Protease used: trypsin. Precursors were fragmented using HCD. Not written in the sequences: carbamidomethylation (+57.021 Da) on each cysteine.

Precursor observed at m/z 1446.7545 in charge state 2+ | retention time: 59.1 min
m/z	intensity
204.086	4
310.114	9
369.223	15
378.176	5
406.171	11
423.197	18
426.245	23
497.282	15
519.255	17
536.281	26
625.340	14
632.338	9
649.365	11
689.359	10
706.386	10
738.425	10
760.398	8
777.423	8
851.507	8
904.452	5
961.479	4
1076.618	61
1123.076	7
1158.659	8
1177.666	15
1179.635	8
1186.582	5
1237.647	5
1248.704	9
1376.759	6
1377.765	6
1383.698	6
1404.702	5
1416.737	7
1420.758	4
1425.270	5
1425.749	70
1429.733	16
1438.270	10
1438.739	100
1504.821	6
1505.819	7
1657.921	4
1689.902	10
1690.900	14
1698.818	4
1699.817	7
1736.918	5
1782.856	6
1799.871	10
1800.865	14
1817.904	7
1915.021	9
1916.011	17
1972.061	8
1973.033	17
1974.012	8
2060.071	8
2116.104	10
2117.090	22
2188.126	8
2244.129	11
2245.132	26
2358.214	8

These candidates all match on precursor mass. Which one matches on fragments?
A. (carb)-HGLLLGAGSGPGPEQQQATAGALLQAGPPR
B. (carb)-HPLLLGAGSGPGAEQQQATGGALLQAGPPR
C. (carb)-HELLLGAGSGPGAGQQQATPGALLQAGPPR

Candidate C, (carb)-HELLLGAGSGPGAGQQQATPGALLQAGPPR.

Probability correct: 99%
Peak identities:
369.223 → y3
426.245 → y4
497.282 → y5
625.340 → y6
738.425 → y7
851.507 → y8
1076.618 → y11
1177.666 → y12
1248.704 → y13
1376.759 → y14
1504.821 → y15
1689.902 → y17
1915.021 → y20
2244.129 → y25
310.114 → b2
423.197 → b3
536.281 → b4
649.365 → b5
706.386 → b6
777.423 → b7
1698.818 → b18-NH3
1799.871 → b19-NH3
1377.765 → y14 iso1
1505.819 → y15 iso1
1690.900 → y17 iso1
1699.817 → b18-NH3 iso1
1800.865 → b19-NH3 iso1
1916.011 → y20 iso1
2245.132 → y25 iso1